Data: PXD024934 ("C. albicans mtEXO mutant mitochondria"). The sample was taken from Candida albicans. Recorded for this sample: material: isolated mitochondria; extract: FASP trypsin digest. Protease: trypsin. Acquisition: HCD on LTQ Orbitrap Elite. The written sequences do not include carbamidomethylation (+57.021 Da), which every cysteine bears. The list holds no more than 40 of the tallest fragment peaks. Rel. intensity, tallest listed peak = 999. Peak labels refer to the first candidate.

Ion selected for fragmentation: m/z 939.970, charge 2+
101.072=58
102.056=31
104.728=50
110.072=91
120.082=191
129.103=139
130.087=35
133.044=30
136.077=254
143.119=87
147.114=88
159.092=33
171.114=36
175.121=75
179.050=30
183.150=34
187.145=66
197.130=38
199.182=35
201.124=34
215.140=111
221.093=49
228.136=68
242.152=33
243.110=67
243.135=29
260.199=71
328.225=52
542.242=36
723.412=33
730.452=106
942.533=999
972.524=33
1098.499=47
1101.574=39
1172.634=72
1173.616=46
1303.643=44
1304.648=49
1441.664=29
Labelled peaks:
147.114,y1 +K
260.199,y2 +L
972.524,y8
1101.574,y9 +E
1172.634,y10 +A
1303.643,y11 +M
221.093,b2 +YG
129.103,y1-H2O
130.087,y1-NH3
101.072,Imm-Q
102.056,Imm-E
136.077,Imm-Y
1304.648,y11 M+1
Interpretation: YGLNQMAEEQENLVLK
Confidence: 0.90
Mods: none
Monoisotopic mass: 1877.9193 Da
Cleavages seen: 7 of 15
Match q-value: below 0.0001